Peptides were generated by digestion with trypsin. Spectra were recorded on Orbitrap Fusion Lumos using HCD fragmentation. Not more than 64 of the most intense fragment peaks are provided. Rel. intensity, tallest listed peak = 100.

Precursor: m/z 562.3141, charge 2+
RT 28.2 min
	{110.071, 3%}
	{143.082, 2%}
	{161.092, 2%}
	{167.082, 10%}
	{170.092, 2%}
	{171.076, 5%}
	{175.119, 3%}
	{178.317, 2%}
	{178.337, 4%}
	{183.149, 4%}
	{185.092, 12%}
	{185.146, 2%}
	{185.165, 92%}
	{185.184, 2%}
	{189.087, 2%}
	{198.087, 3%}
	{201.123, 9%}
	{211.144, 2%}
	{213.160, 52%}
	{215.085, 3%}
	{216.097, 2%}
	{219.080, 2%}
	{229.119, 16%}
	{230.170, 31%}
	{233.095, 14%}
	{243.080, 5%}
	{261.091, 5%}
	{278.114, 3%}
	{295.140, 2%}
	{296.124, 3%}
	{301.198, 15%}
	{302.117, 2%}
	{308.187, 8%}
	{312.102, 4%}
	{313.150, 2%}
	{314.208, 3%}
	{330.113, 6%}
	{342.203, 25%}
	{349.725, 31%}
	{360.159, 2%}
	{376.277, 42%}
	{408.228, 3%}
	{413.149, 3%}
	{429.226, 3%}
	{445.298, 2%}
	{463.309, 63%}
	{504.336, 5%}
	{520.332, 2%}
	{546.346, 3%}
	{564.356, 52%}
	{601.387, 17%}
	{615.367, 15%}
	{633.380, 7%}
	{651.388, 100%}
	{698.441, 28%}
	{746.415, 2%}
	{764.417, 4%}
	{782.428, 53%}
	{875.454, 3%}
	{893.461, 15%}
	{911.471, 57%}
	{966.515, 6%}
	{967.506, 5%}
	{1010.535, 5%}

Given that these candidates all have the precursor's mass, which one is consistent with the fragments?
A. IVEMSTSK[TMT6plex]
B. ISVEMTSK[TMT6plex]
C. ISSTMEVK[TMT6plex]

The answer is IVEMSTSK[TMT6plex], option A.

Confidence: near certain
Assigned peaks:
376.277,y1
463.309,y2
564.356,y3
651.388,y4
782.428,y5
911.471,y6
1010.535,y7
213.160,b2
342.203,b3
445.298,y2-H2O
546.346,y3-H2O
633.380,y4-H2O
764.417,y5-H2O
893.461,y6-H2O
185.165,a2
314.208,a3
161.092,int ST-CO
171.076,int ST-H2O
189.087,int ST
201.123,int VE-CO
219.080,int MS
229.119,int VE
233.095,int EM-CO
243.080,int EM-H2O
261.091,int EM
360.159,int VEM
230.170,cleaved tag